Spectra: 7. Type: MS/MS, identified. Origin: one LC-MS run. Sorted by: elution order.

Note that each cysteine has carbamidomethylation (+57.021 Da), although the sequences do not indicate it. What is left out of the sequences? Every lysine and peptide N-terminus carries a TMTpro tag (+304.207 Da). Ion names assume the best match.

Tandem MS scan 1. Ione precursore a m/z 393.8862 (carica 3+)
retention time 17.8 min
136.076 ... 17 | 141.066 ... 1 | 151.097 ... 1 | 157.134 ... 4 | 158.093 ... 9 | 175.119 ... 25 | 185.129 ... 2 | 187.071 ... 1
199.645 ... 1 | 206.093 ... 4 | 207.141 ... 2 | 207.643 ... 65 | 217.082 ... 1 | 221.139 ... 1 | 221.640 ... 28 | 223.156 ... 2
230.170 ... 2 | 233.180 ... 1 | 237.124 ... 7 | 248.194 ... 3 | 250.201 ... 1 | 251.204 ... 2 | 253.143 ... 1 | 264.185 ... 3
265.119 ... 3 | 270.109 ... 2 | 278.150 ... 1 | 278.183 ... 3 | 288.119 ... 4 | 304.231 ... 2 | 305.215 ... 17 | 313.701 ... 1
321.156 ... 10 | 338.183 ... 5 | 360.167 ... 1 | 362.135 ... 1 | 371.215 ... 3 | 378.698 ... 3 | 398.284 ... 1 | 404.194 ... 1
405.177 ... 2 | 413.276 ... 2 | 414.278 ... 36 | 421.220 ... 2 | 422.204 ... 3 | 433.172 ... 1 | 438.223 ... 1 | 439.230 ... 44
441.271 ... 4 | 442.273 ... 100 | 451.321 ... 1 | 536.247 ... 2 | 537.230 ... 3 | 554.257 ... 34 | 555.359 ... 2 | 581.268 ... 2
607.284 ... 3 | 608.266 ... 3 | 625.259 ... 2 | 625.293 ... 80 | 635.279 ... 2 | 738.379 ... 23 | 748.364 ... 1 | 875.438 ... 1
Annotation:
  175.119 y(1) +R
  338.183 y(2) +Y
  439.230 y(3) +T
  554.257 y(4) +D
  625.293 y(5) +A
  738.379 y(6) +I
  442.273 b(1) +H
  221.640 b(1) 2+
  555.359 b(2) +I
  278.183 b(2) 2+
  313.701 b(3) 2+ +A
  371.215 b(4) 2+ +D
  158.093 y(1)-NH3
  321.156 y(2)-NH3
  421.220 y(3)-H2O
  422.204 y(3)-NH3
  536.247 y(4)-H2O
  537.230 y(4)-NH3
  607.284 y(5)-H2O
  608.266 y(5)-NH3
  414.278 a(1)
  157.134 internal IA-CO
  185.129 internal IA
  187.071 internal AD
  217.082 internal DT
  237.124 internal TY-CO
  265.119 internal TY
  270.109 internal ADT-H2O
  288.119 internal ADT
  136.076 Y immonium
  305.215 whole tag
Possible identities:
#1 HIADTYR [0.99]
Theoretical neutral mass: 1178.6369 Da
Error: -0.1 ppm
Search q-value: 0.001

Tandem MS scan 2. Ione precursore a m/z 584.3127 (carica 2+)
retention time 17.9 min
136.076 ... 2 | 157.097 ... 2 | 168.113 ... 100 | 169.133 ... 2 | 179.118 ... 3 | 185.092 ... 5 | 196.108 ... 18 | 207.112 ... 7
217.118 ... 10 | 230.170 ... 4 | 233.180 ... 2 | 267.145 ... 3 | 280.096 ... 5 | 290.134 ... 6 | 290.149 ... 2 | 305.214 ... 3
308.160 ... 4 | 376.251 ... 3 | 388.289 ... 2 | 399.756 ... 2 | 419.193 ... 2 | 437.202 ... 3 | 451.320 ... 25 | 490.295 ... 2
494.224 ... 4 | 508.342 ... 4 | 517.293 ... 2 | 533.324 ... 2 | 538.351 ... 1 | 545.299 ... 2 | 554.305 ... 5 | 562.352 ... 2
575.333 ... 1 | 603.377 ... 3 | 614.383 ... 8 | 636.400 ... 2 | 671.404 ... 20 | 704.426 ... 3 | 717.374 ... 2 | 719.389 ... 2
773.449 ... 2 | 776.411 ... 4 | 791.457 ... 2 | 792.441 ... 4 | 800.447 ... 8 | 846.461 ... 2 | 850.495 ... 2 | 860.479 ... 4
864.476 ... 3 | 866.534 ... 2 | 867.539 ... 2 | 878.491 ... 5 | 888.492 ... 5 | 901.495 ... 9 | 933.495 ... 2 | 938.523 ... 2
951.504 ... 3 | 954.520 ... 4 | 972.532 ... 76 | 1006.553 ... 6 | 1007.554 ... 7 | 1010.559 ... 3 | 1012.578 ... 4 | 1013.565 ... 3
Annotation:
  290.134 y(3) +PSS
  490.295 b(2) +GQ
  603.377 b(3) +L
  704.426 b(4) +T
  791.457 b(5) +S
  878.491 b(6) +S
  773.449 b(5)-H2O
  860.479 b(6)-H2O
  850.495 a(6)
  305.214 whole tag
Possible identities:
#1 GQLTSSPSS [0.90]
Theoretical neutral mass: 1166.6104 Da
Error: +0.4 ppm
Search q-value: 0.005

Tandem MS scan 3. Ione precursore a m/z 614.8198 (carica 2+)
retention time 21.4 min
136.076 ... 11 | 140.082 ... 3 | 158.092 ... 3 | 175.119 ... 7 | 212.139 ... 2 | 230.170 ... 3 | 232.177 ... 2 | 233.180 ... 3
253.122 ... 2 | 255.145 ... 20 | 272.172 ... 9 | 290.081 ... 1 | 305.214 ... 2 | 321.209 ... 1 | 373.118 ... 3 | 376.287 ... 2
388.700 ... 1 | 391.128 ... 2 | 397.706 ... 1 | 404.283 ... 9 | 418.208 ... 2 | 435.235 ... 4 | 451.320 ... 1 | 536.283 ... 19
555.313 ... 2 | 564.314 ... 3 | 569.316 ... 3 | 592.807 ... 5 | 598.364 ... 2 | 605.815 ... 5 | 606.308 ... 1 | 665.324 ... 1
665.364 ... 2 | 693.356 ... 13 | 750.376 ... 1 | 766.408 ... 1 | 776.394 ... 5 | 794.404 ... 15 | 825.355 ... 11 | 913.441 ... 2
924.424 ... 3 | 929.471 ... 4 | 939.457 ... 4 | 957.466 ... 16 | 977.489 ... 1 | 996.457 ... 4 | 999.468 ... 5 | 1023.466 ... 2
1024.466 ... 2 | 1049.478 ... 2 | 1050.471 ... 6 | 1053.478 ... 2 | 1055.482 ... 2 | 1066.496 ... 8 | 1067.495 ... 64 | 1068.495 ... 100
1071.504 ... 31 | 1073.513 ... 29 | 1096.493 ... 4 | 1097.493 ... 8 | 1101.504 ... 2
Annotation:
  175.119 y(1) +R
  272.172 y(2) +P
  435.235 y(3) +Y
  536.283 y(4) +T
  665.324 y(5) +E
  825.355 y(6) +C
  404.283 b(1) +V
  564.314 b(2) +C
  693.356 b(3) +E
  794.404 b(4) +T
  957.466 b(5) +Y
  158.092 y(1)-NH3
  255.145 y(2)-NH3
  418.208 y(3)-NH3
  776.394 b(4)-H2O
  939.457 b(5)-H2O
  376.287 a(1)
  665.364 a(3)
  766.408 a(4)
  929.471 a(5)
  605.815 precursor-H2O 2+
  606.308 precursor-NH3 2+
  373.118 internal CET-H2O
  391.128 internal CET
  136.076 Y immonium
  305.214 whole tag
Possible identities:
#1 VCETYPR [0.99]
Theoretical neutral mass: 1227.6242 Da
Error: +0.6 ppm
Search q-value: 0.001

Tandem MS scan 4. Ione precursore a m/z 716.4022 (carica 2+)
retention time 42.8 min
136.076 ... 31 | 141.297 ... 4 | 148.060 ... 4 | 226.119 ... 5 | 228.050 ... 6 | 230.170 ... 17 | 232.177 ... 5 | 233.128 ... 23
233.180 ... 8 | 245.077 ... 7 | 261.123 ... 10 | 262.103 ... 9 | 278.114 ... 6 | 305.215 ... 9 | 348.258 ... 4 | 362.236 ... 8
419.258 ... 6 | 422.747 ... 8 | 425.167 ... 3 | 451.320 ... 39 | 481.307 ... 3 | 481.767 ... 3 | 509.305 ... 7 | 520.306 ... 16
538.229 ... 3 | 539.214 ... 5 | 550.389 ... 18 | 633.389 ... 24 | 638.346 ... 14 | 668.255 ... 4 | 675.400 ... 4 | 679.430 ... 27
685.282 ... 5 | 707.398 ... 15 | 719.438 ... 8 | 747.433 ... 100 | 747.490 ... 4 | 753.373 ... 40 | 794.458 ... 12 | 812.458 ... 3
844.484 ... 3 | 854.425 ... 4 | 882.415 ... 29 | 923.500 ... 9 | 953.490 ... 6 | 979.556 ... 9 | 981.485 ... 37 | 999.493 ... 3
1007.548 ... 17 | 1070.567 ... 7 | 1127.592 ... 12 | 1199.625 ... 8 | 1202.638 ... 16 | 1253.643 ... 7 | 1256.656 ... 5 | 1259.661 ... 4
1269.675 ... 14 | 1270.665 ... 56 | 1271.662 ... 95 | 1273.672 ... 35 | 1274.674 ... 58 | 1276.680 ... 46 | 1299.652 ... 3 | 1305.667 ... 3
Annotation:
  451.320 y(1) +K
  550.389 y(2) +V
  679.430 y(3) +E
  794.458 y(4) +D
  923.500 y(5) +E
  1070.567 y(6) +F
  362.236 b(1) +G
  509.305 b(2) +F
  638.346 b(3) +E
  753.373 b(4) +D
  882.415 b(5) +E
  981.485 b(6) +V
  481.307 a(2)
  854.425 a(5)
  953.490 a(6)
  707.398 precursor-H2O 2+
  305.215 whole tag
Possible identities:
#1 GFEDEVK [0.99]
Theoretical neutral mass: 1430.7902 Da
Error: -0.3 ppm
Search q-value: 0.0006

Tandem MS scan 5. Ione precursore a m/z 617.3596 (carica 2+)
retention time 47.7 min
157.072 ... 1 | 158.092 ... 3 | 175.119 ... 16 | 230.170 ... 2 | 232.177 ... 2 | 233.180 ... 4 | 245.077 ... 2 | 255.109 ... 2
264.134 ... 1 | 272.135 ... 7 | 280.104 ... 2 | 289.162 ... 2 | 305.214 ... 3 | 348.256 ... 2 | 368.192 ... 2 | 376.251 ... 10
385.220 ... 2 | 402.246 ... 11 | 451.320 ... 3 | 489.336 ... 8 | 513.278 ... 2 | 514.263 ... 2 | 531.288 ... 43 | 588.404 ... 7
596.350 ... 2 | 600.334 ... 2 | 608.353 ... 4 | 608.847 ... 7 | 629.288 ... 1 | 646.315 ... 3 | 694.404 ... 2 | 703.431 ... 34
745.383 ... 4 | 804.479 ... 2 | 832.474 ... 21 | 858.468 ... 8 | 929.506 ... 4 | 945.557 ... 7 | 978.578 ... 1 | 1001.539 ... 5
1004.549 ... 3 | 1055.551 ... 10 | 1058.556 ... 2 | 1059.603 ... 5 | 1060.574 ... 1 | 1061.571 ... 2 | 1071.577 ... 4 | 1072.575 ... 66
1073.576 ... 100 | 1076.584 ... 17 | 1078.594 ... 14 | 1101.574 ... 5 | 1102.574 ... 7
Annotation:
  175.119 y(1) +R
  289.162 y(2) +N
  402.246 y(3) +L
  531.288 y(4) +E
  646.315 y(5) +D
  745.383 y(6) +V
  858.468 y(7) +L
  376.251 b(1) +A
  489.336 b(2) +L
  588.404 b(3) +V
  703.431 b(4) +D
  832.474 b(5) +E
  945.557 b(6) +L
  1059.603 b(7) +N
  158.092 y(1)-NH3
  272.135 y(2)-NH3
  385.220 y(3)-NH3
  513.278 y(4)-H2O
  514.263 y(4)-NH3
  629.288 y(5)-NH3
  348.256 a(1)
  804.479 a(5)
  608.353 precursor-H2O 2+
  608.847 precursor-NH3 2+
  245.077 internal DE
  305.214 whole tag
Possible identities:
#1 ALVDELNR [0.99]
Theoretical neutral mass: 1232.7049 Da
Error: -0.2 ppm
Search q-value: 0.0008

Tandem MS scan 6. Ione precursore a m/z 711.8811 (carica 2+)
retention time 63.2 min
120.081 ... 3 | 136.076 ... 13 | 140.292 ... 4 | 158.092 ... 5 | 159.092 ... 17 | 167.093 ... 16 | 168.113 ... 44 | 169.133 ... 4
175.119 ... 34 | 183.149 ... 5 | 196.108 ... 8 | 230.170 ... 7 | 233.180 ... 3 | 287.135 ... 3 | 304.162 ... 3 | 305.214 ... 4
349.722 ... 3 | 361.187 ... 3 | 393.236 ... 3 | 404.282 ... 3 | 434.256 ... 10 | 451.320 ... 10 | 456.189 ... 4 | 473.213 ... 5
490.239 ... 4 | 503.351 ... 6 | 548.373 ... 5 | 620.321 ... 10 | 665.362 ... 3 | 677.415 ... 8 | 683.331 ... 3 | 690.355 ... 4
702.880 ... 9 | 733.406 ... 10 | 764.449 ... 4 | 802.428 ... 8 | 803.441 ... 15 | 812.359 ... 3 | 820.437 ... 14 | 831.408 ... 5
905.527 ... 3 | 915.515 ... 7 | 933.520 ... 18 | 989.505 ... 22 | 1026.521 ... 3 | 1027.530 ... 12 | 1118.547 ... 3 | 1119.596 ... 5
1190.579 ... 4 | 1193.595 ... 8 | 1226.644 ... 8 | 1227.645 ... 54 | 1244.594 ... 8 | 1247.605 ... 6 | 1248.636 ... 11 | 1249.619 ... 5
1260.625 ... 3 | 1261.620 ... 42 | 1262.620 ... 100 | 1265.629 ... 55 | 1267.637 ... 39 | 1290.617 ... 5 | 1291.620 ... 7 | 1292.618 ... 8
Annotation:
  175.119 y(1) +R
  304.162 y(2) +E
  490.239 y(3) +W
  690.355 y(5) +SL
  803.441 y(6) +L
  989.505 y(8) +GE
  434.256 b(1) +E
  620.321 b(3) +GE
  733.406 b(4) +L
  820.437 b(5) +S
  933.520 b(6) +L
  1119.596 b(7) +W
  1248.636 b(8) +E
  158.092 y(1)-NH3
  287.135 y(2)-NH3
  473.213 y(3)-NH3
  802.428 b(5)-H2O
  915.515 b(6)-H2O
  905.527 a(6)
  702.880 precursor-H2O 2+
  159.092 W immonium
  305.214 whole tag
Possible identities:
#1 EGELSLWER [0.99]
Theoretical neutral mass: 1421.7475 Da
Error: +0.1 ppm
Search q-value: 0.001

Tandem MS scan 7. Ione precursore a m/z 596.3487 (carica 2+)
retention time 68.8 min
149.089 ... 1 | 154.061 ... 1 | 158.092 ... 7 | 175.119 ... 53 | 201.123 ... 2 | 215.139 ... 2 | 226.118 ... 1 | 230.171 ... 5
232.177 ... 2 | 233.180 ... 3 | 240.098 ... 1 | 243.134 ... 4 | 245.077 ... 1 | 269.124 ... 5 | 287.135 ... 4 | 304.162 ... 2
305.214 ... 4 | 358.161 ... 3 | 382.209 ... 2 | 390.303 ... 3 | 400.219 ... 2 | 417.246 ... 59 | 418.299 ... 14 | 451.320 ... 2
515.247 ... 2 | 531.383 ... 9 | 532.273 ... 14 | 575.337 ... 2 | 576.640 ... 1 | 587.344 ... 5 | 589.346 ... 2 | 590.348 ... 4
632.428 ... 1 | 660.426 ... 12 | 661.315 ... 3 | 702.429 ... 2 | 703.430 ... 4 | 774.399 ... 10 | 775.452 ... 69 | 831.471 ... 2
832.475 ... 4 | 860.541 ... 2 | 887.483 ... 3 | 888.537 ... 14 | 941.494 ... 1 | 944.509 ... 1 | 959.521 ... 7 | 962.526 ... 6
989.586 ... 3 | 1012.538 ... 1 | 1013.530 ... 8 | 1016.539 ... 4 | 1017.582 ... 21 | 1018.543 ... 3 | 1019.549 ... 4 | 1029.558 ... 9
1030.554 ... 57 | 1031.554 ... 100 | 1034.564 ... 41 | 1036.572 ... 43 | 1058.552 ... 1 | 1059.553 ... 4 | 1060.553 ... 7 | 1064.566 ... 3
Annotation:
  175.119 y(1) +R
  304.162 y(2) +E
  417.246 y(3) +L
  532.273 y(4) +D
  661.315 y(5) +E
  774.399 y(6) +L
  418.299 b(1) +L
  531.383 b(2) +L
  660.426 b(3) +E
  775.452 b(4) +D
  888.537 b(5) +L
  1017.582 b(6) +E
  158.092 y(1)-NH3
  287.135 y(2)-NH3
  400.219 y(3)-NH3
  515.247 y(4)-NH3
  390.303 a(1)
  632.428 a(3)
  860.541 a(5)
  989.586 a(6)
  587.344 precursor-H2O 2+
  215.139 internal LE-CO
  243.134 internal LE
  245.077 internal ED
  358.161 internal LED
  305.214 whole tag
Possible identities:
#1 LLEDLER [0.99]
Theoretical neutral mass: 1190.6831 Da
Error: -0.2 ppm
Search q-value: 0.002

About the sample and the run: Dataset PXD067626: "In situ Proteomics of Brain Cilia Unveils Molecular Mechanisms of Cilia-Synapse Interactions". The material is from Mus musculus. Sample conditions: extract: streptavidin-enriched biotinylated proteins; fraction: fraction 3. The digestion used trypsin. Spectra were acquired by HCD fragmentation.